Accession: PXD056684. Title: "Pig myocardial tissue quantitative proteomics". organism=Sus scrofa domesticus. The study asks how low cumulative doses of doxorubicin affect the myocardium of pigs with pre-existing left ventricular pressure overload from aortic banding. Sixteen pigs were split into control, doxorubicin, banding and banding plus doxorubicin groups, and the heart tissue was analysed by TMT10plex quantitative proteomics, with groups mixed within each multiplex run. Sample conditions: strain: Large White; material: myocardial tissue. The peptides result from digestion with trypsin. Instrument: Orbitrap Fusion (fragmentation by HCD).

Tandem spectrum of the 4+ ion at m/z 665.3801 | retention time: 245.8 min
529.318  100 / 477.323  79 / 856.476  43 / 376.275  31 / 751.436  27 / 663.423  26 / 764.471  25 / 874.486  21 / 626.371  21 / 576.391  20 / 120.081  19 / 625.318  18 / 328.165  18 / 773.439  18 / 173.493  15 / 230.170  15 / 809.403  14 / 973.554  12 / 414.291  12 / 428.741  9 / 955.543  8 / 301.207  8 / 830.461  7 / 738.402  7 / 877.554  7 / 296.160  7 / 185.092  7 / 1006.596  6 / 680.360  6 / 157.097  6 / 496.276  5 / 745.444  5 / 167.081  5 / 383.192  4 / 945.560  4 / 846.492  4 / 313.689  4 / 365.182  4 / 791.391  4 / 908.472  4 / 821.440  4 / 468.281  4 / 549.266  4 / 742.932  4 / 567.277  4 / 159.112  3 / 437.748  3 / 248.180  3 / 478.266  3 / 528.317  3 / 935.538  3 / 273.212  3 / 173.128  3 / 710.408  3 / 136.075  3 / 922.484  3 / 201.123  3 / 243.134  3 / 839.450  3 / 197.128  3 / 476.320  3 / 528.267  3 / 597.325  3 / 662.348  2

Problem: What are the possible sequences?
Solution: [+229.1629]-ALDPFTVPSPPTSLEITSVTK[+229.1629] (firm)

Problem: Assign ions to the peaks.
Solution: b3 (529.318), y2 (477.323), b6-18 (856.476), y1 (376.275), y12^2 (751.436), y4 (663.423), y5 (764.471), b6 (874.486), b4 (626.371), y3 (576.391), Imm-F (120.081), internal PPTSLE (625.318), b5 (773.439), cleaved tag (230.170), b7 (973.554), b2 (414.291), b7-18 (955.543), b1 (301.207), y6 (877.554), internal PPT (296.160), internal PS (185.092), y7 (1006.596), internal PS-28 (157.097), internal PPTSL (496.276), a5 (745.444), internal PS-18 (167.081), internal SPPT (383.192), a7 (945.560), a6 (846.492), internal PSPPTS (567.277), a1 (273.212), internal TV-28 (173.128), internal TV (201.123), internal LE (243.134), internal VP (197.128), internal PTSLE (528.267)

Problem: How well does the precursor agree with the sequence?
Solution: The m/z calculates to 665.3806, so the error is -0.8 ppm.

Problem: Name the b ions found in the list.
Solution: b1, b2, b3, b4, b5, b6 and b7.

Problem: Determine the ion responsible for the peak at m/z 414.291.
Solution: The m/z 414.291 peak is b2, meaning the first 2 residues (AL), charge 1+.